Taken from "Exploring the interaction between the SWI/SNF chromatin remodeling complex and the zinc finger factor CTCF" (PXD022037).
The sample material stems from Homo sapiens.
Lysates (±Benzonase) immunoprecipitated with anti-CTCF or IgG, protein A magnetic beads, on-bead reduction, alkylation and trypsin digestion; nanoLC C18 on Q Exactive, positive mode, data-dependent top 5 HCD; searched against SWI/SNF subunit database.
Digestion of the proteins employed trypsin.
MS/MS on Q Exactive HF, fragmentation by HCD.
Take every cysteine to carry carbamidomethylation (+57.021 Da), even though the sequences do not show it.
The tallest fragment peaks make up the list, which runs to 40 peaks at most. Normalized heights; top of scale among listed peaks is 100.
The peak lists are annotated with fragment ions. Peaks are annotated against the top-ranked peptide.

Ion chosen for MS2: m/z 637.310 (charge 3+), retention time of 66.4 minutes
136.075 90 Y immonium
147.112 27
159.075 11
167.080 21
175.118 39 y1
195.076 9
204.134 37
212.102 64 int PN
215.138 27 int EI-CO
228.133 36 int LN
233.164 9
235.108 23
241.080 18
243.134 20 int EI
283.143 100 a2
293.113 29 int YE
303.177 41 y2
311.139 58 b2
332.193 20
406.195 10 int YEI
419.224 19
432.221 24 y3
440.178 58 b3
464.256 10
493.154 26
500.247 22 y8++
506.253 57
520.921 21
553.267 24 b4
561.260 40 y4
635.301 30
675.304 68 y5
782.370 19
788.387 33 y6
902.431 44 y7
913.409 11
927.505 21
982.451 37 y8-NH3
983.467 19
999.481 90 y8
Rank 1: FYEILNMPNLNEEQR
Assignment confidence: 99%
Chemical formula: C84H128N22O27S
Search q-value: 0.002
Protein: Immunoglobulin G-binding protein A (spa, P38507)
Taxon: Staphylococcus aureus